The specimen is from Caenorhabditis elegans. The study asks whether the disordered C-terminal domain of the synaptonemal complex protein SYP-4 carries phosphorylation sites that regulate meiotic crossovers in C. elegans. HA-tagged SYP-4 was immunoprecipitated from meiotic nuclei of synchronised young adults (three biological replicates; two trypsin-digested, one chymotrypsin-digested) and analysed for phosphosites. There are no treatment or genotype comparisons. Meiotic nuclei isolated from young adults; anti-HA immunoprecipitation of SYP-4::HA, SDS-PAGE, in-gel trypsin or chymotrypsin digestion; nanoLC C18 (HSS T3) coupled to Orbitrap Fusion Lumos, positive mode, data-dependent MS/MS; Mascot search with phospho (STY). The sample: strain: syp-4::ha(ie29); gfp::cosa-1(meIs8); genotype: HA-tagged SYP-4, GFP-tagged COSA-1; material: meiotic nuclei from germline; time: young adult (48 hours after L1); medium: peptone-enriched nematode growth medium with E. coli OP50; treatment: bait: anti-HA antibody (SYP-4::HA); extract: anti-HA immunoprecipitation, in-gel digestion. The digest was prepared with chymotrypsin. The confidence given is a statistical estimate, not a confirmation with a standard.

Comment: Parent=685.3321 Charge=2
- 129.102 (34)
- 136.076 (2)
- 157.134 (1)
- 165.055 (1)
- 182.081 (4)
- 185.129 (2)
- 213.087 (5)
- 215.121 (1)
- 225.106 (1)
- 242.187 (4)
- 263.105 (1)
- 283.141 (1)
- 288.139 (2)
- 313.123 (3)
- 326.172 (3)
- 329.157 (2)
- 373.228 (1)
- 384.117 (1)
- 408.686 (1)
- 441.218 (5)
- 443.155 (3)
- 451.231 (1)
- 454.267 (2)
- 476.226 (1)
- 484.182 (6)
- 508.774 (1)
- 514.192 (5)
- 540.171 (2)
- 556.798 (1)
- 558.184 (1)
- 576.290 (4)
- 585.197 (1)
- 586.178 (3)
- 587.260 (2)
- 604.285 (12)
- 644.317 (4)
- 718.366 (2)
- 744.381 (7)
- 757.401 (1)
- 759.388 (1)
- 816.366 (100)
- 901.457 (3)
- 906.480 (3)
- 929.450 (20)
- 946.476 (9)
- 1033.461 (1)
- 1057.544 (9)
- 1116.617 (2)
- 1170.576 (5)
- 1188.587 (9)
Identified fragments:
182.08,y1 +Y
313.12,y2 +M
441.22,y3 +K
329.16,b3 +GDR
476.23,b4 +F
604.29,b6 +GA
816.37,b8 +PD
408.69,b8^2
929.45,b9 +I
1057.54,b10 +K
1188.59,b11 +M
587.26,b6-NH3
1170.58,b11-H2O
576.29,a6
901.46,a9
213.09,PD internal
242.19,IK internal
326.17,PDI internal
373.23,IKM internal
454.27,PDIK internal
136.08,imm Y
Call: GDRFGAPDIKMY (confidence 0.99)
PTMs: none | Calculated monoisotopic mass: 1368.6496 Da | Protein: Large ribosomal subunit protein uL24m (mrpl-24, P91353) | Location: 41-52 | Species: Caenorhabditis elegans | Neutral mass: 1368.650 Da | Order taken from the database: G1-R3, G5-A6, P7-D8